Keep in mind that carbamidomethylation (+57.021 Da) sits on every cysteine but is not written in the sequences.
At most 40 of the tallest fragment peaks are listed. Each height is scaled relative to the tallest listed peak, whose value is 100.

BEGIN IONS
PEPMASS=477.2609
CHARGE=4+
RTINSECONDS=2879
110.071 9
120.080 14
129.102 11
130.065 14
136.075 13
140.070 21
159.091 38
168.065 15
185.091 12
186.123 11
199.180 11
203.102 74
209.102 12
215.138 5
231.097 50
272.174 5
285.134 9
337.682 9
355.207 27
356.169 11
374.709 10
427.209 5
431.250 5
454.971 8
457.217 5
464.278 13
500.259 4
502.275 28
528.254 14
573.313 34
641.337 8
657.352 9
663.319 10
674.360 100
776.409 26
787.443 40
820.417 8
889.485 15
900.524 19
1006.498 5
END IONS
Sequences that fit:
#1 TELGKQYWLITAFHAK, 99%
PTMs: none | Calculated mass: 1905.0149 Da | Mass error: -0.2 ppm | Explained intensity: 77% | Neutral mass: 1905.014 Da
Ion assignments: 110.071 imm(H) | 120.080 imm(F) | 129.102 y1-18 | 136.075 imm(Y) | 159.091 imm(W) | 186.123 int. GK | 203.102 a2 | 209.102 int. HA | 215.138 int. IT | 231.097 b2 | 285.134 int. FH | 337.682 y6^2 | 355.207 y3 | 356.169 int. AFH | 427.209 int. AFHA | 457.217 int. TAFH | 502.275 y4 | 573.313 y5 | 657.352 b6 | 674.360 y6 | 776.409 b13^2 | 787.443 y7 | 820.417 b7 | 900.524 y8 | 1006.498 b8

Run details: The specimen is from Homo sapiens. Protease for the digest: trypsin. Fragmentation mode: HCD.